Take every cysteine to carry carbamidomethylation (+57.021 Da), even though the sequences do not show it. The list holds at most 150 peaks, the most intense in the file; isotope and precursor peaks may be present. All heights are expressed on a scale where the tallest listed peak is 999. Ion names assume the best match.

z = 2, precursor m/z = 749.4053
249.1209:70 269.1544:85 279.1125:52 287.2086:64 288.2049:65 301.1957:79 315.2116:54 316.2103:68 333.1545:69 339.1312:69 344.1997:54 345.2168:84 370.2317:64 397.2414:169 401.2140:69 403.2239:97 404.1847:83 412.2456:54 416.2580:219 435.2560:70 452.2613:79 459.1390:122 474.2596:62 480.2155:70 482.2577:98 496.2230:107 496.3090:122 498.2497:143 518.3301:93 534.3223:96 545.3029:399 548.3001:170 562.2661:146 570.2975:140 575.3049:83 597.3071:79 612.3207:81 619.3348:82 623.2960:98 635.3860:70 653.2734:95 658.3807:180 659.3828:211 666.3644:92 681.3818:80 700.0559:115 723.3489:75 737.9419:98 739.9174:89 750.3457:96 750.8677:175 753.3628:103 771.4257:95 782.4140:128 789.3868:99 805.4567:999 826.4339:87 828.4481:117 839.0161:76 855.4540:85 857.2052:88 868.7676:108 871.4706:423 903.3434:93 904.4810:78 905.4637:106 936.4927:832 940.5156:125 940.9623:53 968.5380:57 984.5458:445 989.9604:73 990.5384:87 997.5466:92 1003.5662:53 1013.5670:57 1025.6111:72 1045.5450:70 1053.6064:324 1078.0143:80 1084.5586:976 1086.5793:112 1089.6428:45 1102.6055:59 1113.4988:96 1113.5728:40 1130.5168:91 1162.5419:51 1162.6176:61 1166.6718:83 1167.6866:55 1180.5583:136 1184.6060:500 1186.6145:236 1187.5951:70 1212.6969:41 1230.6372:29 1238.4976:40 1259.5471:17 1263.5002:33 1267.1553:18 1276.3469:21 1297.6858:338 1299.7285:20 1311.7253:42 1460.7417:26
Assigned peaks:
m/z 288.2049: y2+
m/z 416.2580: y3+
m/z 545.3029: y4+
m/z 658.3807: y5+
m/z 805.4567: y6+
m/z 403.2239: y6++
m/z 936.4927: y7+
m/z 1184.6060: y9+
m/z 1297.6858: y10+
m/z 397.2414: b4-H2O+
Top candidate: TVLTFMFLEQLR - 99%
Modifications: none | Matched intensity: 28% | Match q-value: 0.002 | Protein match: Mitochondrial dicarboxylate carrier (Slc25a10, Q9QZD8) | Measured neutral mass: 1496.796 Da | Specificity: one end was not made by the enzyme | Order taken from the database: T1-V2, T4-F5, L11-R12

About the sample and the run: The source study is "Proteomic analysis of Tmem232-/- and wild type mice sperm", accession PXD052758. Sample source (organism): Mus musculus. The sample: material: sperm from caudal epididymis; time: 8 weeks old; multiplexed genotypes: Tmem232 knockout and wild type. The enzyme used for digestion was trypsin. Measured on timsTOF Pro. The peak lists were processed by MaxQuant, which moves fragments of known charge to their 1+ m/z.